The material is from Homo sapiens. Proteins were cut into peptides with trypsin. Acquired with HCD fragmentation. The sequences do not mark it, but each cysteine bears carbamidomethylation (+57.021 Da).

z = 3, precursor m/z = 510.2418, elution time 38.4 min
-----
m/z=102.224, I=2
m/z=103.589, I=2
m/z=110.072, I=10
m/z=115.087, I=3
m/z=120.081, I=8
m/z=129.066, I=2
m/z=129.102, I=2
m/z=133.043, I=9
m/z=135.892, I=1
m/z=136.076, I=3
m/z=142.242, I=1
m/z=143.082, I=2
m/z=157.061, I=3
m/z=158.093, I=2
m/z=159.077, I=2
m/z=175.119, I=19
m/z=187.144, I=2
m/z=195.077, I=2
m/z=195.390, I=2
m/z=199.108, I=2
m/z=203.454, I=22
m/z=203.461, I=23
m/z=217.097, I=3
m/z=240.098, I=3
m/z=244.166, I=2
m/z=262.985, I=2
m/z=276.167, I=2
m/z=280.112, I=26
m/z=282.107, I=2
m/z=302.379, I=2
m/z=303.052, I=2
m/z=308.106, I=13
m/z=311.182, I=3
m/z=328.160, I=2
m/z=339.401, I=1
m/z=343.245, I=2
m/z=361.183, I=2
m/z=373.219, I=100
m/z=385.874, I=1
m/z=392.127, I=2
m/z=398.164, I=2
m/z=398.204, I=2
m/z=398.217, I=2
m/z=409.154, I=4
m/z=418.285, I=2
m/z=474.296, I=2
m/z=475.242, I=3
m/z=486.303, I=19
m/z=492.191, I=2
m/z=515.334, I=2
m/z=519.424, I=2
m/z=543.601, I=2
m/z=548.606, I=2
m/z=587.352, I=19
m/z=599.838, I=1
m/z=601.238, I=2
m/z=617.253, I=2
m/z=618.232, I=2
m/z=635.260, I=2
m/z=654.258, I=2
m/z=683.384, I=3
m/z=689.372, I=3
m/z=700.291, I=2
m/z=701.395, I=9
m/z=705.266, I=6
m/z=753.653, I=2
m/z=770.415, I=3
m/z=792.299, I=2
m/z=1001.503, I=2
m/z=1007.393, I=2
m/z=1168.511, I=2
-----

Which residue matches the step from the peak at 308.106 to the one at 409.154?
The gap amounts to 101.048; the matching residue is threonine (T) at residue mass 101.048.

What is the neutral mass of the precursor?
Mass (neutral) 1527.704 Da, computed as (m/z − 1.00728) × 3.

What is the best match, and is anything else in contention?
CFTTGSSSNTIPTR [confident, 99%]

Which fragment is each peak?
120.081: immonium F; 133.043: a(1)+; 158.093: y(1)-NH3+; 159.077: internal-TG; 175.119: y(1)+; 199.108: internal-PT; 276.167: y(2)+; 280.112: a(2)+; 308.106: b(2)+; 373.219: y(3)+; 409.154: b(3)+; 486.303: y(4)+; 492.191: b(4)-H2O+; 587.352: y(5)+; 654.258: b(6)+; 683.384: y(6)-H2O+; 701.395: y(6)+; 770.415: y(7)-H2O+; 1001.503: y(10)-H2O+